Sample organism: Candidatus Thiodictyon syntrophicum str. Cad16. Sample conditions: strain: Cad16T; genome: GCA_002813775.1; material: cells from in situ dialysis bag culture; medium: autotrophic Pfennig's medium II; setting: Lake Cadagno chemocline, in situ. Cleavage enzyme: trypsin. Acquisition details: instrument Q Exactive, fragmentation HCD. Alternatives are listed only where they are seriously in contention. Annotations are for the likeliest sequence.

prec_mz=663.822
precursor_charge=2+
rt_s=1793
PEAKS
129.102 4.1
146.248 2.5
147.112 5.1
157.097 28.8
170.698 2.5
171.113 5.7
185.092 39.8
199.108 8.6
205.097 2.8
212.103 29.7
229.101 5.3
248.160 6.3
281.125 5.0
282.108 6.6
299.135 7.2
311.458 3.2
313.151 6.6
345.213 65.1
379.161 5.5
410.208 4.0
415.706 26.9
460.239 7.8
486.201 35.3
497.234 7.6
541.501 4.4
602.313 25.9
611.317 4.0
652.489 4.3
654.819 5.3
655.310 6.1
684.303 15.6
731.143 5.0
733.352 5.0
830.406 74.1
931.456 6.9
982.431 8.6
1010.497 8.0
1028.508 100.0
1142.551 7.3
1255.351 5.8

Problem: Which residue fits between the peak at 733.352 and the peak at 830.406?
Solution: Difference 97.054, in line with proline (P) (residue mass 97.053).

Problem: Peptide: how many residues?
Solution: 13 residues.

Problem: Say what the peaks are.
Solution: y1-H2O = 129.102, y1 = 147.112, a2 = 157.097, int PT-CO = 171.113, b2 = 185.092, int PT = 199.108, int PN = 212.103, int PM = 229.101, y2 = 248.160, b3-H2O = 281.125, b3-NH3 = 282.108, b3 = 299.135, int NPT = 313.151, y3 = 345.213, b4-NH3 = 379.161, y8++ = 415.706, y4 = 460.239, int PMAAD = 486.201, b5 = 497.234, y6 = 602.313, precursor-H2O++ = 654.819, precursor-NH3++ = 655.310, y7 = 733.352, y8 = 830.406, y9 = 931.456, b10 = 982.431, y10-H2O = 1010.497, y10 = 1028.508, y11 = 1142.551

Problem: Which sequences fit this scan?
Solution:
#1 SPNPTPMAADPTK: 0.99

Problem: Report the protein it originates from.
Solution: Glucose-1-phosphate adenylyltransferase (THSYN_28005, A0A2K8UFT3), residues 186 to 198.